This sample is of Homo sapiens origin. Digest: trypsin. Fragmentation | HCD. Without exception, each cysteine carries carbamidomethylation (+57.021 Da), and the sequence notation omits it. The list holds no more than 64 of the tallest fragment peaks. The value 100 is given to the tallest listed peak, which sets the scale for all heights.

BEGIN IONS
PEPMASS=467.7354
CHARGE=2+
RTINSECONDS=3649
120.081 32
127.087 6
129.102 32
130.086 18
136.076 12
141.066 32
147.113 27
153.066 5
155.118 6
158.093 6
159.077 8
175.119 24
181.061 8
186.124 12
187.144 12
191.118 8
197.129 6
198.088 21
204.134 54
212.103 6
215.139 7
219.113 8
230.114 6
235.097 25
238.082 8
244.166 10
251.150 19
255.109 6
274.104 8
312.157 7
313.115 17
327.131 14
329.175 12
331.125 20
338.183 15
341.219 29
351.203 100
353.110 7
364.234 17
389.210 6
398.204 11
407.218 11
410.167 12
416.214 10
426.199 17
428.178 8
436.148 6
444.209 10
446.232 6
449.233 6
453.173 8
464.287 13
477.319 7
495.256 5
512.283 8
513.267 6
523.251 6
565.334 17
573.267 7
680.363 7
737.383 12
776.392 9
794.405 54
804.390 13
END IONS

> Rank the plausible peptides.
[Carbamyl]-PGGDTIFGK (confident, 99%)

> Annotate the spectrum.
120.081 is F immonium | 129.102 is y1-H2O | 130.086 is y1-NH3 | 141.066 is b1 | 147.113 is y1 | 186.124 is y2-H2O | 187.144 is internal TI-CO | 197.129 is internal TI-H2O | 198.088 is b2 | 204.134 is y2 | 215.139 is internal TI | 255.109 is b3 | 274.104 is internal GDT | 331.125 is internal GGDT | 351.203 is y3 | 453.173 is b5-H2O | 464.287 is y4 | 565.334 is y5 | 680.363 is y6 | 737.383 is y7 | 776.392 is y8-H2O | 794.405 is y8

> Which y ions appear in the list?
y1, y2, y3, y4, y5, y6, y7 and y8.

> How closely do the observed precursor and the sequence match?
We calculate m/z 467.7351, so the error is +0.7 ppm.

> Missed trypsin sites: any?
None were missed.